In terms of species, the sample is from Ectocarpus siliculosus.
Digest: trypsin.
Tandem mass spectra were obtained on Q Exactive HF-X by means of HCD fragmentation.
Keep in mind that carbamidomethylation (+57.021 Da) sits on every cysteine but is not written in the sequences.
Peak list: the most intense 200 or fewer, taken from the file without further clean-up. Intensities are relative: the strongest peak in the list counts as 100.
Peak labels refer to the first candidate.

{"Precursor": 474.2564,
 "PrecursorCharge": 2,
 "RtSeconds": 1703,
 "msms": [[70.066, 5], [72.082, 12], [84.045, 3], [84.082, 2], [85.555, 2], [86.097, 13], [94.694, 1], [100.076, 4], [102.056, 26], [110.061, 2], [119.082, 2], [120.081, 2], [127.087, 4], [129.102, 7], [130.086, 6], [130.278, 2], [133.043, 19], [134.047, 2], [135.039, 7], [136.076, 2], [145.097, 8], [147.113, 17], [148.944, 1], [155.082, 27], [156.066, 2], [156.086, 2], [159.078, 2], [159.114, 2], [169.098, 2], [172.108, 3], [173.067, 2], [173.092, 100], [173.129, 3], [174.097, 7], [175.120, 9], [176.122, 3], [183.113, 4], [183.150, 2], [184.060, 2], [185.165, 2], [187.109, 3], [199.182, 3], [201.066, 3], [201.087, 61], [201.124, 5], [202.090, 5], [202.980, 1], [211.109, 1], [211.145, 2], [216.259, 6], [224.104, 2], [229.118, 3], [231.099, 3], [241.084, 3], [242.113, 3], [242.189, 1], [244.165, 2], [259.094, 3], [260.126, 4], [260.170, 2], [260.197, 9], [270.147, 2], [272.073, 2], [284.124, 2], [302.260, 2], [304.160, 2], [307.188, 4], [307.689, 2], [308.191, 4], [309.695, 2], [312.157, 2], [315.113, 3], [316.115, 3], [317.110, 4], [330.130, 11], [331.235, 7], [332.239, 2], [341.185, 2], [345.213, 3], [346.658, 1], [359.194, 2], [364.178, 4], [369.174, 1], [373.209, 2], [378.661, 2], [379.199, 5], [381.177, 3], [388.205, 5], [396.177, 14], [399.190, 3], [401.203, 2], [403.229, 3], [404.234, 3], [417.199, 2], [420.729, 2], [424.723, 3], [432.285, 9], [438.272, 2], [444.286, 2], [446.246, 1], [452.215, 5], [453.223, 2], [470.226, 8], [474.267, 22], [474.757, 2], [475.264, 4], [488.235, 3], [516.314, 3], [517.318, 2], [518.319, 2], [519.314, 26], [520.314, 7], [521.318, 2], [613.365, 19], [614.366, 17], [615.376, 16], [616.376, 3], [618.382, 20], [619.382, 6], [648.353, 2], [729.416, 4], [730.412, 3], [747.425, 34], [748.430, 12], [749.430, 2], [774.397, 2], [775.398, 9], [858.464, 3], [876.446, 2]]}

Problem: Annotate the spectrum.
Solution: y1 (147.113) | y2 (260.197) | y3 (331.235) | y4 (432.285) | y5 (519.314) | y6 (618.382) | y6++ (309.695) | y7 (747.425) | b2 (201.087) | b3 (330.130) | y1-H2O (129.102) | y1-NH3 (130.086) | y2-H2O (242.189) | y7-H2O (729.416) | y8-H2O (858.464) | a2 (173.092) | internal VS-CO (159.114) | internal VS-H2O (169.098) | internal VS (187.109) | internal EV-CO (201.124) | internal EV-H2O (211.109) | internal EV (229.118) | internal EE-CO (231.099) | internal EE-H2O (241.084) | internal STA-H2O (242.113) | internal EE (259.094) | internal STA (260.126) | internal VSTA (359.194) | internal STAI (373.209) | internal EVST (417.199) | imm. V (72.082) | imm. E-H2O (84.045) | imm. K-NH3 (84.082) | imm. L/I (86.097) | imm. E (102.056) | a2 M+1 (174.097) | b2 M+1 (202.090) | y3 M+1 (332.239) | y5 M+1 (520.314) | y5 M+2 (521.318) | y6 M+1 (619.382) | y7 M+1 (748.430) | y7 M+2 (749.430)

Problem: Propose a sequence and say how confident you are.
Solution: AEEVSTAIK
Match probability: 99%

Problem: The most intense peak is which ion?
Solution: m/z 173.092 = a2; the first 2 residues (AE), charge 1+, minus CO.

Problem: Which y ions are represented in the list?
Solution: y1, y2, y3, y4, y5, y6 and y7.

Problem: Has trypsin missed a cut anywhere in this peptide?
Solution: It has none.

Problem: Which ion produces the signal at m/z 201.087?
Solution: m/z 201.087, ion b2, the first 2 residues (AE), charge 1+.